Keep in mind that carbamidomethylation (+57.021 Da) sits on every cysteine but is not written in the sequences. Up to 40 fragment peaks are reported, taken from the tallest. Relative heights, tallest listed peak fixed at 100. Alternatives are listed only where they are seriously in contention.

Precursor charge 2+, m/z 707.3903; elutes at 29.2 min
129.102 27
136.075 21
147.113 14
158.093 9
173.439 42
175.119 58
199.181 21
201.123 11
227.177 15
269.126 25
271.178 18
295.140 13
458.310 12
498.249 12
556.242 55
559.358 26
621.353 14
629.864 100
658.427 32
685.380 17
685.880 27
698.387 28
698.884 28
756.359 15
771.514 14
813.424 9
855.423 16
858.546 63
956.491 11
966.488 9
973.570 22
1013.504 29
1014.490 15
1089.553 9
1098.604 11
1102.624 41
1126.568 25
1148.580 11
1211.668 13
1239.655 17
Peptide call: (+26.02)-EREDSIVTGIIR
Posterior probability: 0.80
Ions assigned: 158.093: y_1-NH3 | 175.119: y_1 | 199.181: internal-II-CO | 201.123: internal-SI | 227.177: internal-II | 271.178: y_2-NH3 | 295.140: b_2-NH3 | 458.310: y_4 | 498.249: b_9-H2O 2+ | 556.242: b_4 | 559.358: y_5 | 621.353: y_11-NH3 2+ | 629.864: y_11 2+ | 658.427: y_6 | 698.387: prec-H2O 2+ | 698.884: prec-NH3 2+ | 756.359: b_6 | 771.514: y_7 | 855.423: b_7 | 858.546: y_8 | 973.570: y_9 | 1013.504: b_9 | 1102.624: y_10 | 1126.568: b_10 | 1211.668: a_11 | 1239.655: b_11

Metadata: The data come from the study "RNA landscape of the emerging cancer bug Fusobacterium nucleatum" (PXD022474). Species sampled: Fusobacterium nucleatum subsp. nucleatum ATCC 23726. Conditions of this sample: strain: ATCC 23726. Protease for the digest: trypsin. MS2 spectra: HCD, acquired on Orbitrap Fusion.